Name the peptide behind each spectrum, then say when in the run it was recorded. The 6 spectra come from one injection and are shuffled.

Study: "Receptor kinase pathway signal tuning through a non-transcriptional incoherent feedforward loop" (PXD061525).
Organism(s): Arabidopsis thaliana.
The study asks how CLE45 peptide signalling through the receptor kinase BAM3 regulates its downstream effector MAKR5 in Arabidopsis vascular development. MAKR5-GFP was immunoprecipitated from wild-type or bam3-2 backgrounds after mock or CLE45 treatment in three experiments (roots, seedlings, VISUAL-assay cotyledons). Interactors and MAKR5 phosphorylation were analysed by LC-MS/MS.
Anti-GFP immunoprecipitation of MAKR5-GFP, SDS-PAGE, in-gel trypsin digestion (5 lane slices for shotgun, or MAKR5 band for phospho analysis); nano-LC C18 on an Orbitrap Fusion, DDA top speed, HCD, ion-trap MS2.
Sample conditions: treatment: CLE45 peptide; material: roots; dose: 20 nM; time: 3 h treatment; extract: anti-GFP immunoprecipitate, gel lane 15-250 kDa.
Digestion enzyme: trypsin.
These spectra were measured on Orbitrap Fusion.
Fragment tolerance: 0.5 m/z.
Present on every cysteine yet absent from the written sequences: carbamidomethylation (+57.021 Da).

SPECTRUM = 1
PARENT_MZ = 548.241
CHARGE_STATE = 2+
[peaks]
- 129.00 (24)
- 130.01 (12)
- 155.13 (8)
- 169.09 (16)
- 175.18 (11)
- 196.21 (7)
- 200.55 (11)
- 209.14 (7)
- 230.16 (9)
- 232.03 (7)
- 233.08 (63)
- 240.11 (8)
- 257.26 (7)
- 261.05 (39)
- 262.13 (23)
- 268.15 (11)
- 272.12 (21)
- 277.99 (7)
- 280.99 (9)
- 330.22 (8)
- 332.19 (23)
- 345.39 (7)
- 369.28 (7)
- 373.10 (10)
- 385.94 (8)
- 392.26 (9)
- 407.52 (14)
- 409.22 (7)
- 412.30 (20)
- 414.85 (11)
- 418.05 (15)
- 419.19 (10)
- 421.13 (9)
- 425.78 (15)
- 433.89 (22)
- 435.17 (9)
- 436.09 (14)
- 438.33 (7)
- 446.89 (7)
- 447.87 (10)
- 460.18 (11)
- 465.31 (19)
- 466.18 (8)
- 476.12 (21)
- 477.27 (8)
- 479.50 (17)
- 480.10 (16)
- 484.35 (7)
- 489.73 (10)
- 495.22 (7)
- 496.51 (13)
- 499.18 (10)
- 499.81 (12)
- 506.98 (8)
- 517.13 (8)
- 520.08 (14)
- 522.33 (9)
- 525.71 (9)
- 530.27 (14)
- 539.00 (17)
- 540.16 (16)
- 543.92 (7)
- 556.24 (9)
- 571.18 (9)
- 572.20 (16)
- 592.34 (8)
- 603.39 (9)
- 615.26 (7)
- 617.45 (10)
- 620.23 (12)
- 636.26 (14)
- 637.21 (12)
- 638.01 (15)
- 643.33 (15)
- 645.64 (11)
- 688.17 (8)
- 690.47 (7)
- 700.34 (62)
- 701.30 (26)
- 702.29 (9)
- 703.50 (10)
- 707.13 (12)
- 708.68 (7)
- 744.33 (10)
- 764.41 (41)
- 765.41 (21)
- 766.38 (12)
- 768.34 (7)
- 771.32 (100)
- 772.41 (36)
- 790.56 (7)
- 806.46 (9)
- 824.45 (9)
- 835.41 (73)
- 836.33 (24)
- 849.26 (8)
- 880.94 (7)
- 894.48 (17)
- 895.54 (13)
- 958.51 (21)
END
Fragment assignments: y1 +R at 175.18; y2 +G at 232.03; y4 +PM(+15.99) at 476.12; y5 +C at 636.26; y6 +A at 707.13; y7 +G at 764.41; y8 +A at 835.41; b2 +M(+15.99)L at 261.05; b3 +A at 332.19; b5 +GA at 460.18; b6 +C at 620.23; a2 at 233.08; y4 iso1 at 477.27; y7 iso1 at 765.41; y8 iso1 at 836.33
ID: M(+15.99)LAGACPM(+15.99)GR
Confidence in the match: 99%
Other possibilities: none
RT: 27.4 min

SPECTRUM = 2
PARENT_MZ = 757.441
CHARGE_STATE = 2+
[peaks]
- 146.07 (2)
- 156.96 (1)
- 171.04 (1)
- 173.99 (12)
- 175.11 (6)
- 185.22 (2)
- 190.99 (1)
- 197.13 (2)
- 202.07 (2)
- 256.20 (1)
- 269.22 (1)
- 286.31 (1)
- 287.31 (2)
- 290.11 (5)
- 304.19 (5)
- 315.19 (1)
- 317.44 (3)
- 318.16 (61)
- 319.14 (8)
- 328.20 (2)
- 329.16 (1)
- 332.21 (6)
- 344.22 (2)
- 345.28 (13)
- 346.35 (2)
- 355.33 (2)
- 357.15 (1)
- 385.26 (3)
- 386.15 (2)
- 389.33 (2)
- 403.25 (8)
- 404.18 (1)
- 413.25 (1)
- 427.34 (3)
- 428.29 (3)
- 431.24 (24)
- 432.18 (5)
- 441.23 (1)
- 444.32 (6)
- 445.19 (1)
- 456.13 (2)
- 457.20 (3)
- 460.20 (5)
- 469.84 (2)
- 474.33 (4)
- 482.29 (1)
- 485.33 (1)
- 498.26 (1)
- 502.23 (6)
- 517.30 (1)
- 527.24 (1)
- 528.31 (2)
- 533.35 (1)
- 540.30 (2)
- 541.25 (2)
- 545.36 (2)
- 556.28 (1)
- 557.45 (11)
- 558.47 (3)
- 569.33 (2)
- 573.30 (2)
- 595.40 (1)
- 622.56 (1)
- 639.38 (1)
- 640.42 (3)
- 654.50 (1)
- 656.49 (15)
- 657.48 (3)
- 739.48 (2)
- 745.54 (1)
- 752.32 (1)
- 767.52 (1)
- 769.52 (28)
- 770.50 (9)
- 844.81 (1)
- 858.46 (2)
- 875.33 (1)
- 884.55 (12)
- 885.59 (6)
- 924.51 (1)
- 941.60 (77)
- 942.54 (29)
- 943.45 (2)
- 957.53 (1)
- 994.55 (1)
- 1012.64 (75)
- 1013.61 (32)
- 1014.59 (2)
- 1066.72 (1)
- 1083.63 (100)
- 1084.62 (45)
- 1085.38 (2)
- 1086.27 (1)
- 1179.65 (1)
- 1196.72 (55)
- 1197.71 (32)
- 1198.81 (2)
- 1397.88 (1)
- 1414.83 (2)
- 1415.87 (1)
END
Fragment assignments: y1 +R at 175.11; y4 +AGQ at 431.24; y5 +A at 502.23; b3 +DVL at 328.20; b6 +SKL at 656.49; b7 +L at 769.52; b7^2 at 385.26; b8 +D at 884.55; b9 +K at 1012.64; b10 +A at 1083.63; b2-H2O at 197.13; y4 iso1 at 432.18; b6 iso1 at 657.48; b7 iso1 at 770.50; b8 iso1 at 885.59; b9 iso1 at 1013.61; b10 iso1 at 1084.62
ID: DVLSKLLDKAAGQR
Confidence in the match: 85%
Other possibilities: none
RT: 53.0 min

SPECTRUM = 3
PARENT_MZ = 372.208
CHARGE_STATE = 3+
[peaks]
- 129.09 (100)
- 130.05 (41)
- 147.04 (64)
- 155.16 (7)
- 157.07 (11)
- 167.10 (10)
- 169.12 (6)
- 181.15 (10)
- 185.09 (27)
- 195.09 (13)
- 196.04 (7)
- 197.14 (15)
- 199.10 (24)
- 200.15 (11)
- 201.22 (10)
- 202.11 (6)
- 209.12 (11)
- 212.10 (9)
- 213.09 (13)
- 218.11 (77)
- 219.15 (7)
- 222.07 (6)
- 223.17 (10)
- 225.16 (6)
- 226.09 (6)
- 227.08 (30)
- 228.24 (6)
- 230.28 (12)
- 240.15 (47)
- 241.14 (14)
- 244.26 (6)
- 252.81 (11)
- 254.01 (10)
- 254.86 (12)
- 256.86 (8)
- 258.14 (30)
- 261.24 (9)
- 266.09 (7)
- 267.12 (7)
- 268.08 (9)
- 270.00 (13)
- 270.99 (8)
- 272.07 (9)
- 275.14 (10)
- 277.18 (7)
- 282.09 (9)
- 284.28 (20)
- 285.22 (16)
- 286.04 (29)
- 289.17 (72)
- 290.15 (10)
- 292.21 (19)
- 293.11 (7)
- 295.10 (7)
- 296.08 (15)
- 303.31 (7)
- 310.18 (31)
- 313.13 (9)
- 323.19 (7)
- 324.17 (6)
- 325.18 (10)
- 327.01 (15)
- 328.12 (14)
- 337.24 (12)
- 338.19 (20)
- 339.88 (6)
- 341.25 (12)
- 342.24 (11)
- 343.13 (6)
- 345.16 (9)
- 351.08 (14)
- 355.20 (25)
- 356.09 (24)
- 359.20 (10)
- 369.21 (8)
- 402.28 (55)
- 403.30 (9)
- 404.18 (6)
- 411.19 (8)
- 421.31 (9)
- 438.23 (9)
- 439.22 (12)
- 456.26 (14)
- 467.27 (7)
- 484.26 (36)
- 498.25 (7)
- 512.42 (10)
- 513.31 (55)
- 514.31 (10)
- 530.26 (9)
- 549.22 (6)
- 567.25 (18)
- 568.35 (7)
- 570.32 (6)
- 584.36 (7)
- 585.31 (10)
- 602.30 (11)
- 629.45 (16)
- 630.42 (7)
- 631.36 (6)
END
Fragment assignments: y1 +K at 147.04; y2 +A at 218.11; y3 +A at 289.17; y4 +L at 402.28; y5 +Q at 530.26; b2 +KE at 258.14; b3 +P at 355.20; b4 +E at 484.26; b5 +T at 585.31; y1-H2O at 129.09; b2-H2O at 240.15; b3-NH3 at 338.19; y4 iso1 at 403.30
ID: KEPETQLAAK
Confidence in the match: 99%
Other possibilities: none
RT: 27.3 min

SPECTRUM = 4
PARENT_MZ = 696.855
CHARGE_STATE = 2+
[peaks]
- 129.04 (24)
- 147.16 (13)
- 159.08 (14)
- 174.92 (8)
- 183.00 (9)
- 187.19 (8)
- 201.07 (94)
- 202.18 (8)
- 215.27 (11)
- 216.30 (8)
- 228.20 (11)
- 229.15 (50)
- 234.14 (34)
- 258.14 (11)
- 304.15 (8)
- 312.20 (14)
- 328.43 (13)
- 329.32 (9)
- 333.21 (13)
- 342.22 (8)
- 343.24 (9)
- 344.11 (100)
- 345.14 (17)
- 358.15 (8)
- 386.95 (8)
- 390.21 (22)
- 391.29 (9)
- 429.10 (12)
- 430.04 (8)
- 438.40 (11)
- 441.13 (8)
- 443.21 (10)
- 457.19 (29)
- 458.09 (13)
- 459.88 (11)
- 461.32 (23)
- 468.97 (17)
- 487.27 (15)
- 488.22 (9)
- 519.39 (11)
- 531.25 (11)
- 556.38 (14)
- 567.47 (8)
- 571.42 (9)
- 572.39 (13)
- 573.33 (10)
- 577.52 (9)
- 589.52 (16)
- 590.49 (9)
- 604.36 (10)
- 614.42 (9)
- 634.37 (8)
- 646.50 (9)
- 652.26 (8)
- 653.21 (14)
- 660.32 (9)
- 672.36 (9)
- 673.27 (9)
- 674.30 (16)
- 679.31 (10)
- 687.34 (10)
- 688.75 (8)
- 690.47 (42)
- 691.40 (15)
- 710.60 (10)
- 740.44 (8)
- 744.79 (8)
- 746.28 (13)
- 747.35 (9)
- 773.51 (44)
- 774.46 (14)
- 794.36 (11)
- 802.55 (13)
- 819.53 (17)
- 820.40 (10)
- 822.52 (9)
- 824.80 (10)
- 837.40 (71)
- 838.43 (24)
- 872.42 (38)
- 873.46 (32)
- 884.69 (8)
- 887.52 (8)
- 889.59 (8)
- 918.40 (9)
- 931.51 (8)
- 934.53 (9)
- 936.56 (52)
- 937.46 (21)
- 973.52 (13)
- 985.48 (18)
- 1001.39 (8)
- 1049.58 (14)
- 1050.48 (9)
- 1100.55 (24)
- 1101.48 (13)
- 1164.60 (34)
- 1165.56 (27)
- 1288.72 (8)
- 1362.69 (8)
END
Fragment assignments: y1 +K at 147.16; y2 +S at 234.14; y3 +V at 333.21; y4 +G at 390.21; y5 +A at 461.32; y7 +TQ at 690.47; y8 +M(+15.99) at 837.40; y9 +V at 936.56; y9^2 at 468.97; y10 +L at 1049.58; y11 +D at 1164.60; b2 +DI at 229.15; b3 +D at 344.11; b4 +L at 457.19; b5 +V at 556.38; y7-H2O at 672.36; b9-H2O at 985.48; a2 at 201.07; y7 iso1 at 691.40; y8 iso1 at 838.43; y9 iso1 at 937.46; y10 iso1 at 1050.48; y11 iso1 at 1165.56
ID: DIDLVM(+15.99)TQAGVSK
Confidence in the match: 99%
Other possibilities: none
RT: 38.7 min

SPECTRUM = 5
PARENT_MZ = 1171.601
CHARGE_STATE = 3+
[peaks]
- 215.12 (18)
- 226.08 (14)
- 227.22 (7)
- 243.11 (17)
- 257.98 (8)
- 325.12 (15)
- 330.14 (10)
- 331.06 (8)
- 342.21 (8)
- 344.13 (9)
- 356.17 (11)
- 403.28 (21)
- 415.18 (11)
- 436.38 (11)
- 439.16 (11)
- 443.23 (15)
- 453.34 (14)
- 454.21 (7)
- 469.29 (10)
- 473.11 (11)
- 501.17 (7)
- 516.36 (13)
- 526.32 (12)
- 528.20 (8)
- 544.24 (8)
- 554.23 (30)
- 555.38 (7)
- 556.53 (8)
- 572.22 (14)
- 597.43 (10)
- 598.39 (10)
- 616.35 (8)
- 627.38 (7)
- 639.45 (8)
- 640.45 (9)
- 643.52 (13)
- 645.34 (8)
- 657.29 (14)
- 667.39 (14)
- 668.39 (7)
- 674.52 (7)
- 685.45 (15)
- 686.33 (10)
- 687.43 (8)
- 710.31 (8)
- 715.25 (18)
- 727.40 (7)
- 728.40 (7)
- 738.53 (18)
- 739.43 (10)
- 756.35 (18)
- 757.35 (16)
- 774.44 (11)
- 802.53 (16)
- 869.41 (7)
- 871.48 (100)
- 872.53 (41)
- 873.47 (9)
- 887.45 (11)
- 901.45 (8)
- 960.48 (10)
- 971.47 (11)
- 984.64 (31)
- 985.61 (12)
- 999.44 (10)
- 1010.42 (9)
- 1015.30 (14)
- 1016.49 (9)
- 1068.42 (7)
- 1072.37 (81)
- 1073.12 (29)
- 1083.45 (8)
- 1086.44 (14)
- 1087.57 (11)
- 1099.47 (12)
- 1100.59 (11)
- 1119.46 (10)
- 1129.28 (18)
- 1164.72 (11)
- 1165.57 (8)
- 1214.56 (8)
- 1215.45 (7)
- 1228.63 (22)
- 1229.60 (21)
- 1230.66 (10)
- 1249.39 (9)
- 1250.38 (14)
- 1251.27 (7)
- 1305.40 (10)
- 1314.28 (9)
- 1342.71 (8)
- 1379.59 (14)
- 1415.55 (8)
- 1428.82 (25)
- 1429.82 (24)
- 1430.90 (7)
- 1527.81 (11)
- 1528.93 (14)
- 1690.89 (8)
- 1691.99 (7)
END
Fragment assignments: y3 +KQK at 403.28; y4 +I at 516.36; y5 +E at 645.34; y6 +E at 774.44; y7 +P at 871.48; y7^2 at 436.38; y8 +I at 984.64; y9 +D at 1099.47; y10 +E at 1228.63; y12 +SI at 1428.82; y13 +V at 1527.81; y14 +Y at 1690.89; y18^2 at 1072.37; y19^2 +N at 1129.28; y20^2 +A at 1164.72; y21^2 +V at 1214.56; y27^2 at 1528.93; b2 +EL at 243.11; b3 +V at 342.21; b5 +DD at 572.22; b6 +L at 685.45; b7 +A at 756.35; b8 +M at 887.45; y5-H2O at 627.38; b4-H2O at 439.16; b5-H2O at 554.23; b6-H2O at 667.39; b8-H2O at 869.41; b10-H2O at 1068.42; a2 at 215.12; a6 at 657.29; a7 at 728.40; a13 at 1342.71; b10 or b20^2 at 1086.44; b5-H2O iso1 at 555.38; b6-H2O iso1 at 668.39; y7 iso1 at 872.53; y8 iso1 at 985.61; y10 iso1 at 1229.60; y12 iso1 at 1429.82; y14 iso1 at 1691.99
ID: ELVDDLAMQAVANPQVQYVSIEDIPEEIKQK
Confidence in the match: 99%
Other possibilities: none
RT: 51.5 min

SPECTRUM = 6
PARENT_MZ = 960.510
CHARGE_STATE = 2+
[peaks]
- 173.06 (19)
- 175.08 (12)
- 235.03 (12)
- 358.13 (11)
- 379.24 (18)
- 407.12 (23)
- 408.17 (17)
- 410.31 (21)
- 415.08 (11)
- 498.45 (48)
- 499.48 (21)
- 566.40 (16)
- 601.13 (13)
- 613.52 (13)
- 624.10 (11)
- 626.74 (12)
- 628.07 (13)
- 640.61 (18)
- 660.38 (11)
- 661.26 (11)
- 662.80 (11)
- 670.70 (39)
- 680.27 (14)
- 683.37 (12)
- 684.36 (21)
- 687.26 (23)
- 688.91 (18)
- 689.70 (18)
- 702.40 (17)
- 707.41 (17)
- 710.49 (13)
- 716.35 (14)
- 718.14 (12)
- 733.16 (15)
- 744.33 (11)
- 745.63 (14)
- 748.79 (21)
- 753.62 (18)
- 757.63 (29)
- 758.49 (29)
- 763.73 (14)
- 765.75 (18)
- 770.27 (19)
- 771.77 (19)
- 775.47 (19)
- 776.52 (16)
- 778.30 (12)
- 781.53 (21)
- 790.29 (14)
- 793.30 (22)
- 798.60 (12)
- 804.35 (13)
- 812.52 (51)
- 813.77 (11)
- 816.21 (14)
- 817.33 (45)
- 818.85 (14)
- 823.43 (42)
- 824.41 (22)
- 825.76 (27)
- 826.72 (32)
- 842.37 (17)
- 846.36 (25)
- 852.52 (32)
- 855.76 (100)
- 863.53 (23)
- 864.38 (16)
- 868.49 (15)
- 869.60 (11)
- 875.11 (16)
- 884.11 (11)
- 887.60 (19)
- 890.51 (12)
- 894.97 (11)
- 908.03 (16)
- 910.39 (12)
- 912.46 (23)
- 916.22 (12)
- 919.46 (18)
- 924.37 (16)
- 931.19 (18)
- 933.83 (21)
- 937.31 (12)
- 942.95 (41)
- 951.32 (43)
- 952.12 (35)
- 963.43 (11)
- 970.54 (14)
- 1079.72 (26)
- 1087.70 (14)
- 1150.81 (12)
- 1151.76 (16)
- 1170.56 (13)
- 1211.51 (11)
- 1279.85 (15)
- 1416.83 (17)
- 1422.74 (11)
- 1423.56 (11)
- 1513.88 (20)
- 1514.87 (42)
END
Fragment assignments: y1 +R at 175.08; y4 +LPI at 498.45; y5 +D at 613.52; y7 +PL at 823.43; y9 +QK at 1079.72; y10 +A at 1150.81; y11 +E at 1279.85; y11^2 at 640.61; y12 +H at 1416.83; y13 +P at 1513.88; y13^2 at 757.63; b4 at 407.12; b7 +PHE at 770.27; b13 at 1422.74; b15^2 or y14-H2O^2 at 817.33; y4 iso1 at 499.48; y7 iso1 at 824.41; b13 iso1 at 1423.56
ID: GPDHPHEAQKPLDLPIR
Confidence in the match: 99%
Other possibilities: none
RT: 39.5 min